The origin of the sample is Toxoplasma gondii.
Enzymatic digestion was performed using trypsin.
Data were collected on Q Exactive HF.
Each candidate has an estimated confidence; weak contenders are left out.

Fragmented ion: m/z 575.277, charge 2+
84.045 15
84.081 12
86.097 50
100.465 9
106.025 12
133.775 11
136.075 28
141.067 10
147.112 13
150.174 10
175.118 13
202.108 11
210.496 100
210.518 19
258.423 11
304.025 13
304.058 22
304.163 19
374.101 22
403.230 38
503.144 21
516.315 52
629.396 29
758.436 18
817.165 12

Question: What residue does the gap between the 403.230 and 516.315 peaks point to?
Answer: Gap 113.085: leucine or isoleucine (L/I), residue mass 113.084.

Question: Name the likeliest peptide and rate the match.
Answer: EDM(+15.99)ELLVER
Match confidence: confident

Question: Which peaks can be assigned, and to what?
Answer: imm. E-H2O = 84.045, imm. L/I = 86.097, y1 = 175.118, y2 = 304.163, b3-H2O = 374.101, y3 = 403.230, b4-H2O = 503.144, y4 = 516.315, y5 = 629.396, y6 = 758.436

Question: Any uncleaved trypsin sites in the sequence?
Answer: No missed sites.

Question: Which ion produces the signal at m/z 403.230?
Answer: At m/z 403.230 the ion is y3, which denotes the last 3 residues (VER), charge 1+.